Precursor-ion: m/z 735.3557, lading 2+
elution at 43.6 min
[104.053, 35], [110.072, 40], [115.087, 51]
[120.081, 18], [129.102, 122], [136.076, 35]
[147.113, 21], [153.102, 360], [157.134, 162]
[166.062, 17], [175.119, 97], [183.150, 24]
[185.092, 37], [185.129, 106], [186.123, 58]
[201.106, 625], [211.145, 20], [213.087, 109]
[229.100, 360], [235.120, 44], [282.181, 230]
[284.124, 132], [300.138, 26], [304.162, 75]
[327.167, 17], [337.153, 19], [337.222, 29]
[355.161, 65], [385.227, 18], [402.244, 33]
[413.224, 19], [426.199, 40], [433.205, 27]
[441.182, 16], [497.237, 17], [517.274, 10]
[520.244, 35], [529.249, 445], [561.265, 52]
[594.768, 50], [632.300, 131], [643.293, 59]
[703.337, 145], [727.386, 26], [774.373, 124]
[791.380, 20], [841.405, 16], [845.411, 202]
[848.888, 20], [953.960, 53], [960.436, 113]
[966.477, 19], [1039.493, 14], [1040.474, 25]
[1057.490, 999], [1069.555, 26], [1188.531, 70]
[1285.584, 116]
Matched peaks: 104.053 (immonium M), 157.134 (a2), 175.119 (y1), 183.150 (internal LP-CO), 185.092 (internal PD-CO), 185.129 (b2), 201.106 (internal PM-CO), 211.145 (internal LP), 213.087 (internal PD), 229.100 (internal PM), 282.181 (b3), 284.124 (internal PDA), 304.162 (y2), 355.161 (internal PDAA), 385.227 (a4), 413.224 (b4), 426.199 (internal PDAAA), 433.205 (y3), 441.182 (internal PMPD), 497.237 (internal PDAAAA), 520.244 (y10-H2O^2), 529.249 (y10^2), 561.265 (y4), 594.768 (y11^2), 632.300 (y5), 643.293 (y12^2), 703.337 (y6), 774.373 (y7), 845.411 (y8), 960.436 (y9), 1040.474 (y10-NH3), 1057.490 (y10), 1188.531 (y11), 1285.584 (y12)
First choice: ALPMPDAAAAQEER (near certain)
Modified residues: none; Precursor mass error: -0.8 ppm; Bonds covered: 12 of 13; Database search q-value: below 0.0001; Observed mass: 1468.697 Da; Residues the ladder does not order: A1-L2

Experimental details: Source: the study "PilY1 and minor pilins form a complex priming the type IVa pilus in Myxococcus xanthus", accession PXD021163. Sample from Myxococcus xanthus DK 1622. Sample conditions: strain: DK1622 derivative. Digestion protease: trypsin. Instrument of acquisition: Q Exactive.